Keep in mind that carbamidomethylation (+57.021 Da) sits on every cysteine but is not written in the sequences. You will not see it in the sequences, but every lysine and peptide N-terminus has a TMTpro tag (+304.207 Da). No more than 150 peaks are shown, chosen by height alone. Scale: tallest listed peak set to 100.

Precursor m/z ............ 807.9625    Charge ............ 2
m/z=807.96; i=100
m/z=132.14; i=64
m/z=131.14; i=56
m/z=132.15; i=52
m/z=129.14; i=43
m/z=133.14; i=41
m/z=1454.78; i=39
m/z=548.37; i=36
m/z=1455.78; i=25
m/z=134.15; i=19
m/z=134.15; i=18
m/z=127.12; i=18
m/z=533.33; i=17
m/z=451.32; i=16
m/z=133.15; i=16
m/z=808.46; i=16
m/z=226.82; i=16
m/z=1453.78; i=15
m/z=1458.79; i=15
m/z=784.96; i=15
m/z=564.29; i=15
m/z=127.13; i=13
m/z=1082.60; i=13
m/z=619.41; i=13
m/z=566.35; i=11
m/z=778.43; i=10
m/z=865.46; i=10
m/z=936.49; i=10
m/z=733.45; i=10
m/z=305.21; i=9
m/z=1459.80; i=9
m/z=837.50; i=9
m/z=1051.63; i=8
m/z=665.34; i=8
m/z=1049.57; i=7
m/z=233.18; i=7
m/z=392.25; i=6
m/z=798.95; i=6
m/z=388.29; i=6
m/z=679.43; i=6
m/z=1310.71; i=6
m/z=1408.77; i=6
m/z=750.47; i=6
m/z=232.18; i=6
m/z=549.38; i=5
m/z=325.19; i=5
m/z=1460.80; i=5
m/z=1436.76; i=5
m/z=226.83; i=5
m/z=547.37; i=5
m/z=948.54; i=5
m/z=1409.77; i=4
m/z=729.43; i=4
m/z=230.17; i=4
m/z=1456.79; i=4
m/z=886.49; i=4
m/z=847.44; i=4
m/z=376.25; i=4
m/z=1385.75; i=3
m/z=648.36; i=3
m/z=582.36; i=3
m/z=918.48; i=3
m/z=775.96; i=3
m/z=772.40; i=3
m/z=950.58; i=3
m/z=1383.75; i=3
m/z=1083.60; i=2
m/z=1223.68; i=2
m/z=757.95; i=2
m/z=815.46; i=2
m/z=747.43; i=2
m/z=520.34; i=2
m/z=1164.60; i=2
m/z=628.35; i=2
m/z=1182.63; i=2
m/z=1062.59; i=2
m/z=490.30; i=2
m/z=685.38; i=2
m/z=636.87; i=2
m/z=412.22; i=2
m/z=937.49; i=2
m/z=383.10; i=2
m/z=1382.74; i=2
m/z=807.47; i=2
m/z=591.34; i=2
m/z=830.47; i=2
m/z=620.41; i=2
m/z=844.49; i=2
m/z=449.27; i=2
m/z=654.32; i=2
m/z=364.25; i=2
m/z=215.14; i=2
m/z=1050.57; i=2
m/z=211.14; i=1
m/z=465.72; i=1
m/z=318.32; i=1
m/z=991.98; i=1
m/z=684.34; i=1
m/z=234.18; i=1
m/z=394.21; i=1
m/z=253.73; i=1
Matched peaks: 127.12 tag reporter | 127.13 tag reporter | 129.14 tag reporter | 131.14 tag reporter | 132.14 tag reporter | 132.15 tag reporter | 133.14 tag reporter | 133.15 tag reporter | 134.15 tag reporter | 134.15 tag reporter | 305.21 tag ion | 364.25 a1 | 392.25 b1 | 449.27 b2 | 451.32 y1 | 564.29 b3 | 566.35 y2 | 665.34 b4 | 679.43 y3 | 750.47 y4 | 778.43 b5 | 798.95 p-H2O²⁺ | 807.96 p²⁺ | 808.46 p²⁺ iso1 | 837.50 y5 | 847.44 b6-H2O | 865.46 b6 | 918.48 b7-H2O | 936.49 b7 | 937.49 b7 iso1 | 950.58 y6 | 1049.57 b8 | 1050.57 b8 iso1 | 1051.63 y7 | 1164.60 b9 | 1223.68 y9
Match: SGDTLSAIS(fo)K
Assignment confidence: 0.90
Modifications: formylation on S9 | Elemental formula: C57[13C]14H121N13[15N]4O24 | Mass error: -1.1 ppm | Observed mass: 1613.910 Da

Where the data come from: Peptides were generated by digestion with trypsin. The instrument used was Orbitrap Fusion Lumos.